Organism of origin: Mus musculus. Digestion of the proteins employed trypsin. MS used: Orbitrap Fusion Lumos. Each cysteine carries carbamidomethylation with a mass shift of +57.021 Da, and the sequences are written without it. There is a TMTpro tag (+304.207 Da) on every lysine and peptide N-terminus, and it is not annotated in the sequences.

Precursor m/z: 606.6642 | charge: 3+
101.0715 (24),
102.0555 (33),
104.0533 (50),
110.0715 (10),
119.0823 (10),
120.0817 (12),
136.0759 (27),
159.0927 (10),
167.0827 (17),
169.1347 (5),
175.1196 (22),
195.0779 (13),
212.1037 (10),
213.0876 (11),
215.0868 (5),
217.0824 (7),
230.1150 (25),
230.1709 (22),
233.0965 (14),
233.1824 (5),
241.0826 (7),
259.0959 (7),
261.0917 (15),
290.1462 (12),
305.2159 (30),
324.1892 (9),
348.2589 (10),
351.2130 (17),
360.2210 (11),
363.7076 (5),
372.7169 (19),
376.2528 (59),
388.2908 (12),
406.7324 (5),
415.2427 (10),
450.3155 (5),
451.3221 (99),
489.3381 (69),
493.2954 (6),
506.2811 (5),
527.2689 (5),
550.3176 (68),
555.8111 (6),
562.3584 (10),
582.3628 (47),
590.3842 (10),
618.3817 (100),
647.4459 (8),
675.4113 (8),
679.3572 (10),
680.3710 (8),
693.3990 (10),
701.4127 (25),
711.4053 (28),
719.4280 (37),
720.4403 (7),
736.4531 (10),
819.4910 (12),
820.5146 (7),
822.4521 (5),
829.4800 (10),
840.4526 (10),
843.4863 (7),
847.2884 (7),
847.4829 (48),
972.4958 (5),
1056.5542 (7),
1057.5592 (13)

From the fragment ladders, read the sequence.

Charge 3+ and m/z 606.6642 put the neutral mass of the precursor at 1816.971 Da.

y series | from C-terminus | start H2O + H+ (19.018):
y1 451.3221: +432.3043 = K(+304.21)
y2 582.3628: +131.0407 = M
y3 711.4053: +129.0425 = E
y4 840.4526: +129.0473 = E
Remaining mass between the last y ion and MH+: 977.53 = unidentified residues

Here is the b series, read from the N-terminus and starting from a proton (1.007):
b1 376.2528: +375.2455 = A with the terminal +304.21
b2 489.3381: +113.0853 = L/I
b3 618.3817: +129.0436 = E
b4 719.4280: +101.0463 = T
b5 847.4829: +128.0549 = Q

b 847.4829 plus y 840.4526 differs from the neutral mass plus two protons by 131.05 = M

With a calculated mass of 1816.956 Da, ALETQMEEMK is the matched peptide. Note that the steps do not separate L from I.

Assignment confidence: confident
Peaks accounted for: 451.3221 y1, 582.3628 y2, 711.4053 y3, 840.4526 y4, 376.2528 b1, 489.3381 b2, 618.3817 b3, 719.4280 b4, 847.4829 b5, 693.3990 y3-H2O, 701.4127 b4-H2O, 829.4800 b5-H2O, 348.2589 a1, 590.3842 a3, 819.4910 a5, 212.1037 int TQ-H2O, 230.1150 int TQ, 233.0965 int ME-CO, 241.0826 int EE-H2O, 259.0959 int EE, 261.0917 int ME, 101.0715 Imm-Q, 102.0555 Imm-E, 104.0533 Imm-M, 305.2159 intact tag